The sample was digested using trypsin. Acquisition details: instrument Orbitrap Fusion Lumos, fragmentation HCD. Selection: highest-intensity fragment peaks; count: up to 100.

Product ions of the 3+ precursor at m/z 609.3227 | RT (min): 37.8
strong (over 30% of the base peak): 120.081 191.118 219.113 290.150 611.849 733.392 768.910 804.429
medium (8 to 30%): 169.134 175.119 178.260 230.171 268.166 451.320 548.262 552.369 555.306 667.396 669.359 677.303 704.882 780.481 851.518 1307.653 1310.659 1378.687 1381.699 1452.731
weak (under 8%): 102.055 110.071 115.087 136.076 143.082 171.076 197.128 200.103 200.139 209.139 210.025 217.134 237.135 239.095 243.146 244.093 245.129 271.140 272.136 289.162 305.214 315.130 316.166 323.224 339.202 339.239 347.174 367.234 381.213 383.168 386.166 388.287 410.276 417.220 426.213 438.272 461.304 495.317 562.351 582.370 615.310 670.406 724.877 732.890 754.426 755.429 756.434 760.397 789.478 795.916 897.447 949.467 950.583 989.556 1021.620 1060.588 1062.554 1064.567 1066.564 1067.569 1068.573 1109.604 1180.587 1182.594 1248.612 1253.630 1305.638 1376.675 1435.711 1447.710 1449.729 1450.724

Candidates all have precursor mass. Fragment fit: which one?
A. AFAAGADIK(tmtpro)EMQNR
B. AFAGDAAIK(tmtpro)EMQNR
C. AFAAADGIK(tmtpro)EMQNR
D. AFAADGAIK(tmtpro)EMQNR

The answer is A. Matched b and y ions stand at 15 for A, 13 for B, 13 for C and 13 for D.

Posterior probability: 0.99
Labelled peaks: immonium E 102.055, internal AA-CO 115.087, immonium F 120.081, internal AA 143.082, y(1) 175.119, a(2) 191.118, internal AAG 200.103, b(2) 219.113, internal GAD 244.093, internal AAGA 271.140, b(3)-H2O 272.136, y(2) 289.162, b(3) 290.150, whole tag 305.214, internal AGAD 315.130, internal FAAG 347.174, y(3) 417.220, y(4) 548.262, y(6)++ 555.306, internal K(tmtpro)E 562.351, y(7)++ 611.849, y(8)++ 669.359, y(5) 677.303, y(9)++ 704.882, y(10)-NH3++ 724.877, y(10)++ 733.392, b(12)-H2O++ 760.397, y(11)++ 768.910, y(12)-NH3++ 795.916, y(12)++ 804.429, y(6) 1109.604